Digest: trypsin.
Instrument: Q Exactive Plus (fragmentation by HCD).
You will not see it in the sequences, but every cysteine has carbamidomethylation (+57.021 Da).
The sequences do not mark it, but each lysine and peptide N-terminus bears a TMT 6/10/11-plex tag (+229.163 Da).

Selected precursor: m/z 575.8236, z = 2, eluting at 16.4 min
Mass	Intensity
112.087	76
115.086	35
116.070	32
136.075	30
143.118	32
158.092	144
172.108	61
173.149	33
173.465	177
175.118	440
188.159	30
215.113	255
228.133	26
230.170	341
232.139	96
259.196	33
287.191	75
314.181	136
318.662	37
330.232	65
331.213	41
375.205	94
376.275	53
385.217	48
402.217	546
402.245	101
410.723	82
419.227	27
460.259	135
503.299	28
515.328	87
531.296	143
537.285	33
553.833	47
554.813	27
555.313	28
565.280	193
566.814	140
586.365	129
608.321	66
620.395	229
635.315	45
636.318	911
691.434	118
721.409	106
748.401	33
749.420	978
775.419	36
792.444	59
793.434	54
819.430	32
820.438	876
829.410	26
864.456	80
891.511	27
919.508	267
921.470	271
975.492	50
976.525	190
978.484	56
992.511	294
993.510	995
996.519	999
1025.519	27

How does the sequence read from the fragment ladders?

Precursor (2+) at m/z 575.8236: neutral mass 1149.633 Da.

y ladder from the C-terminus, baseline water + proton = 19.018:
y1 175.118: +156.100 = R
y2 232.139: +57.021 = G
y4 402.245: +170.106 = a mass that would fit A + V, or G + L/I
y5 515.328: +113.083 = L/I
y6 586.365: +71.037 = A
y8 864.456: +278.091 = a mass that would fit D + Y, or F + M, or M + M(+15.99)
Step from the final y ion to the whole peptide (MH+): 286.18 = G with the terminal +229.16

The b series is read from the N-terminus and starts from a proton (1.007):
b1 287.191: +286.184 = G with the terminal +229.16
b2 402.217: +115.026 = D
b3 565.280: +163.063 = Y
b4 636.318: +71.038 = A
b6 820.438: +184.120 = a mass that would fit A + L/I
b7 919.508: +99.070 = V
b8 976.525: +57.017 = G
Delta mass, final b ion to full peptide (MH+ minus water): 156.10 = R

Joining the ladders at b 820.438 and y 402.245: 71.04 = A

The spectrum is assigned to GDYAIAVGR, calculated mass 1149.635 Da. The ladders do not distinguish L from I.

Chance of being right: 0.99
Interpreted peaks: 112.087 [Imm-R-NH3]; 136.075 [Imm-Y]; 158.092 [y1-NH3]; 175.118 [y1]; 215.113 [y2-NH3]; 228.133 [AVG internal]; 230.170 [tag ion]; 232.139 [y2]; 259.196 [a1]; 287.191 [b1]; 314.181 [y3-NH3]; 385.217 [y4-NH3]; 402.217 [b2]; 402.245 [y4]; 419.227 [YAIA internal]; 515.328 [y5]; 537.285 [a3]; 565.280 [b3]; 566.814 [prec-H2O++]; 586.365 [y6]; 608.321 [a4]; 636.318 [b4]; 792.444 [a6]; 820.438 [b6]; 864.456 [y8]; 891.511 [a7]; 919.508 [b7]; 976.525 [b8]